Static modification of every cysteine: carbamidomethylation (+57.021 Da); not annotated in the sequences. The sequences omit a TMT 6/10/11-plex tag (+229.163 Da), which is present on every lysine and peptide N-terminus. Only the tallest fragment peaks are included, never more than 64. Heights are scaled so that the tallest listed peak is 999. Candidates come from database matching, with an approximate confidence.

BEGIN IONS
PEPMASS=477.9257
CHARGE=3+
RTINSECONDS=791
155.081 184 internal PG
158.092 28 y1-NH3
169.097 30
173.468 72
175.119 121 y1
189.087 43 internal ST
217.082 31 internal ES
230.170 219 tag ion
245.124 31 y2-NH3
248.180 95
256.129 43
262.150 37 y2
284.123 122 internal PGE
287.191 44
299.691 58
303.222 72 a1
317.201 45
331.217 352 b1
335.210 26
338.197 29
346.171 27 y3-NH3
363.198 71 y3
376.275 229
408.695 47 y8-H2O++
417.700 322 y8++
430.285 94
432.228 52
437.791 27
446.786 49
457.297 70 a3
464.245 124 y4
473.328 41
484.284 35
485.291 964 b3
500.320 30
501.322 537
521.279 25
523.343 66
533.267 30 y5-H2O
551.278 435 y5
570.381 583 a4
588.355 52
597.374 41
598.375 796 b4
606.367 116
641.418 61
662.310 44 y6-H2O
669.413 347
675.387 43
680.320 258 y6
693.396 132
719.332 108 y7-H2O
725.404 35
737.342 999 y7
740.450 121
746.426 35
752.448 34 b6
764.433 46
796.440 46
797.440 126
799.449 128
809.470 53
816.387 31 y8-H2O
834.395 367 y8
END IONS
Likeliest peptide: TPGLPGESTTSR
Est. probability: 99%
Molecular formula: C57[13C]4H103N16[15N]O22 | Monoisotopic mass: 1430.7568 Da | Intensity explained: 69% | Bond coverage: 10 of 11 | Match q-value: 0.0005 | Protein: Putative mitochondrial phosphate carrier protein (CTHT_0005820, G0RY88) | Order not shown by the fragments: P2-G3

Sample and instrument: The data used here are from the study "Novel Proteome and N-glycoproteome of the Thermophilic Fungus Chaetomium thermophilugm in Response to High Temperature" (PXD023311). The specimen is from Thermochaetoides thermophila. Sample details: strain: CGMCC 3.17990; material: mycelium; medium: CCM medium; time: 3 days growth; temperature: 30, 50 and 55 °C mixed in one TMT set; fraction: 1. Protein cleavage by trypsin. Spectra were acquired by HCD fragmentation; the instrument was Q Exactive Plus.